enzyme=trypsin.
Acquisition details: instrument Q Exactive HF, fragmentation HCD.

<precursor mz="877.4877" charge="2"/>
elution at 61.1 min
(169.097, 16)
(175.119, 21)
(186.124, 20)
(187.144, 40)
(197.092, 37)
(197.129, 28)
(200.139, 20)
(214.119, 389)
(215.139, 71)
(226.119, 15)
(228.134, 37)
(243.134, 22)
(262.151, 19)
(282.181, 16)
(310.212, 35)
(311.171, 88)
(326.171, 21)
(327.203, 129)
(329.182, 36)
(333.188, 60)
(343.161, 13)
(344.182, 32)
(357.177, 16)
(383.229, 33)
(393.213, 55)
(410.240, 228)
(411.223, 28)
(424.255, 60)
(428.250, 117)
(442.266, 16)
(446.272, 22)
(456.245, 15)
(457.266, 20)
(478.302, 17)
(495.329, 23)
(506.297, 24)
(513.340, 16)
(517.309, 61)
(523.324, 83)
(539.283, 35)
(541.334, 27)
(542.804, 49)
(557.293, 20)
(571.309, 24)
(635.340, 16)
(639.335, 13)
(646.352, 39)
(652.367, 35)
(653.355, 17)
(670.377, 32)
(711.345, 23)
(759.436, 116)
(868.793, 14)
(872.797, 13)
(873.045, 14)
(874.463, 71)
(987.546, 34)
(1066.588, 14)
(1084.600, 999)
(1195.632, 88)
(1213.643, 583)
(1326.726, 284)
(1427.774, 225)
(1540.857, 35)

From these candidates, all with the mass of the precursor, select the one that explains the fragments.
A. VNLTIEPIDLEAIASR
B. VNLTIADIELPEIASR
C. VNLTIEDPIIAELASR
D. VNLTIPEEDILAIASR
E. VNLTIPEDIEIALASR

Candidate A, VNLTIEPIDLEAIASR. Matched b and y ions per candidate: 20 for A, 12 for B, 17 for C, 14 for D and 15 for E.

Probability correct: 99%
Peak labels:
175.119: y1
186.124: a2
187.144: LT-CO internal
197.092: b2-NH3
197.129: LT-H2O internal
200.139: NL-CO internal
214.119: b2
215.139: LT internal
228.134: NL internal
243.134: IE internal
262.151: y2
311.171: NLT-H2O internal
326.171: PID internal
327.203: b3
329.182: NLT internal
333.188: y3
344.182: TIE internal
410.240: b4-H2O
411.223: b4-NH3
428.250: b4
442.266: NLTI internal
446.272: y4
457.266: LTIE internal
513.340: a5
517.309: y5
523.324: b5-H2O
541.334: b5
542.804: y10 2+
639.335: PIDLEA internal
646.352: y6
652.367: b6-H2O
653.355: b6-NH3
670.377: b6
759.436: y7
874.463: y8
987.546: y9
1066.588: y10-H2O
1084.600: y10
1195.632: y11-H2O
1213.643: y11
1326.726: y12
1427.774: y13
1540.857: y14